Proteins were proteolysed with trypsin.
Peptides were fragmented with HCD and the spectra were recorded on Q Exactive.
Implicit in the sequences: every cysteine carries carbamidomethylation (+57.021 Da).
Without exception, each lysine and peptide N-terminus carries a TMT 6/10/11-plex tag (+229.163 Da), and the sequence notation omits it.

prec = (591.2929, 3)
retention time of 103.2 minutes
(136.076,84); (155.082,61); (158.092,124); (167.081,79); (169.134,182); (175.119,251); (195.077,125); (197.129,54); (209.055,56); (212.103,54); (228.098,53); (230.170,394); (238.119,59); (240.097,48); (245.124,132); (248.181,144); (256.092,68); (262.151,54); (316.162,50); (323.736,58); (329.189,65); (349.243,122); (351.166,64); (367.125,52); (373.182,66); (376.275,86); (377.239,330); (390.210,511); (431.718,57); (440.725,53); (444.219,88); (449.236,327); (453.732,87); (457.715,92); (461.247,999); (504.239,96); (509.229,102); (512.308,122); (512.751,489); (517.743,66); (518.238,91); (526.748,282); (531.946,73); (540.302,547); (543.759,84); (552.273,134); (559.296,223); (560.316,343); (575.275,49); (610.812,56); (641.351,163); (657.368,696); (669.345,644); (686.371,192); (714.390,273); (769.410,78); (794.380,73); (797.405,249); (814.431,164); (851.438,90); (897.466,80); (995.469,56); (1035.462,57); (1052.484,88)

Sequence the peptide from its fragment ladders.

The precursor is at m/z 591.2929, its charge is 3+, and its neutral mass is 1770.857 Da.

y series | from C-terminus | start H2O + H+ (19.018):
y1 175.119: +156.101 = R
y2 262.151: +87.032 = S
y? 390.210: +128.059 = a gap that fits Q, or A + G (order open)
y? 461.247: +71.037 = A
y? 560.316: +99.069 = V
y? 657.368: +97.052 = P
y? 714.390: +57.022 = G
Remaining mass between the last y ion and MH+: 1057.47 = a gap of unknown composition

b ladder as read from the N-terminus, with a proton (1.007) as the base:
b1 377.239: +376.232 = F with the terminal +229.16
b2 540.302: +163.063 = Y
b3 669.345: +129.043 = E
b4 797.405: +128.060 = Q

The complement of y 714.390 lies 261.08 from b 797.405: a gap that fits C(+57.02) + T, or M(+15.99) + N (order open)

Partial sequence: FYEQ<gap 261.08>GPVA<gap 128.059>SR.

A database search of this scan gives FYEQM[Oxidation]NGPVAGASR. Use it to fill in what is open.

261.08: M[Oxidation]N, 261.078 by calculation
128.059: GA, 128.059 by calculation
Total: 1770.856 Da calculated, 1770.857 Da from the precursor.

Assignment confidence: near certain
Ion assignments: Imm-Y at 136.076, GP internal at 155.082, y1-NH3 at 158.092, PV-CO internal at 169.134, y1 at 175.119, PV internal at 197.129, tag ion at 230.170, y2-NH3 at 245.124, y2 at 262.151, y3-NH3 at 316.162, y7++ at 329.189, a1 at 349.243, y4-NH3 at 373.182, b1 at 377.239, y4 at 390.210, y5-NH3 at 444.219, y5 at 461.247, a2 at 512.308, b2 at 540.302, y11-NH3++ at 543.759, y11++ at 552.273, y6 at 560.316, a3 at 641.351, y7 at 657.368, b3 at 669.345, y8 at 714.390, a4 at 769.410, b4 at 797.405